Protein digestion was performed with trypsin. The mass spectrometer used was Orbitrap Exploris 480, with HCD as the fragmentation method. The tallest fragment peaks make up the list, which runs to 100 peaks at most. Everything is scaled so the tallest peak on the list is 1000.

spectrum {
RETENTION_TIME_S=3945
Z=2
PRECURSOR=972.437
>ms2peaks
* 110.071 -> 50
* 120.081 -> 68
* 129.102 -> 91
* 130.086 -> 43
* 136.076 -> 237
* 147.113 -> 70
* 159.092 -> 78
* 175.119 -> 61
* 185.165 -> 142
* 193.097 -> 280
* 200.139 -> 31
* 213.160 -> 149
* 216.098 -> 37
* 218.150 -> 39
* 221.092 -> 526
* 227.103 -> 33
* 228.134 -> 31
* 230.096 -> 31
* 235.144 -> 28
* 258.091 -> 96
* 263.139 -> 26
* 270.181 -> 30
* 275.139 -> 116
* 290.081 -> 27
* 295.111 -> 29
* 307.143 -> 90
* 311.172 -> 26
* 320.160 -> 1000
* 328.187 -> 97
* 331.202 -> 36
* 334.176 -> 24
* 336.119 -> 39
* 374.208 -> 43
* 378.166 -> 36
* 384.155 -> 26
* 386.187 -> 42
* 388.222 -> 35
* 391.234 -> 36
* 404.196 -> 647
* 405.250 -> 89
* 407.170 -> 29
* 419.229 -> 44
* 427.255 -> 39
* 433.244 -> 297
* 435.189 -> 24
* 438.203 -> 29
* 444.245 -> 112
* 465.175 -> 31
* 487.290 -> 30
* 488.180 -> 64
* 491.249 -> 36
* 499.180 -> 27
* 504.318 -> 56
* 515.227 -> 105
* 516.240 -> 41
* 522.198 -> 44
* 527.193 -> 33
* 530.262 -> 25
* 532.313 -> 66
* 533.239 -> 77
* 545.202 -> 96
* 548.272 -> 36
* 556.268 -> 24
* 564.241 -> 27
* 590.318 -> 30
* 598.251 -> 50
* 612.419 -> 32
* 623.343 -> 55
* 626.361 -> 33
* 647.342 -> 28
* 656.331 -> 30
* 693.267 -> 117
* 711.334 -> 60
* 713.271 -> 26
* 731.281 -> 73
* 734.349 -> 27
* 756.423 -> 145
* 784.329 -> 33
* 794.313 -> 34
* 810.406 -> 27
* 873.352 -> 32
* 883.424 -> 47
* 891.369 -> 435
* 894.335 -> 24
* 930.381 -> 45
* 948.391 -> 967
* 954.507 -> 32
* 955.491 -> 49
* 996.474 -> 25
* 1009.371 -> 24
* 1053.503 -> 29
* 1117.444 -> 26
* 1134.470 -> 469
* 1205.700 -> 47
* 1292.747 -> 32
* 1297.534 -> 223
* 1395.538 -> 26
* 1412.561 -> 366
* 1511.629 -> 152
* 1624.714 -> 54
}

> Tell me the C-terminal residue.
K (lysine).

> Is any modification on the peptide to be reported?
Yes. Present: carbamidomethylation on C12 and carbamidomethylation on C15.

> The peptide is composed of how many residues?
Number of residues: 16.

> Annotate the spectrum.
320.16 b3 | 948.39 y8 | 404.20 y3 | 221.09 b2 | 1134.47 y9 | 891.37 y7 | 1412.56 y11 | 433.24 b4 | 193.10 a2 | 136.08 immonium Y | 1297.53 y10 | 1511.63 y12 | 213.16 int VL | 185.17 int VL-28 | 693.27 y5 | 515.23 y4-18 | 328.19 int LVD | 258.09 int PC(cam) | 129.10 y1-18 | 307.14 y2 | 405.25 a4 | 159.09 immonium W | 533.24 y4 | 147.11 y1 | 532.31 b5 | 488.18 int PTC(cam)E | 504.32 a5 | 1624.71 y13 | 930.38 y8-18 | 522.20 int DYWG | 130.09 y1-17 | 386.19 y3-18 | 427.26 int VLVD | 378.17 int VDY | 491.25 int LVDY | 794.31 y6 | 227.10 int EP | 873.35 y7-18 | 465.18 int DYW | 230.10 int PC(cam)-28 | 407.17 int YWG | 1053.50 b9 | 647.34 b6 | 235.14 int YV-28 | 810.41 b7 | 290.08 int C(cam)E | 564.24 int VDYW | 263.14 int YV | 1395.54 y11-17 | 1117.44 y9-17 | 996.47 b8

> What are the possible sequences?
GYVLVDYWGPTC(cam)EPC(cam)K (confidence 0.99)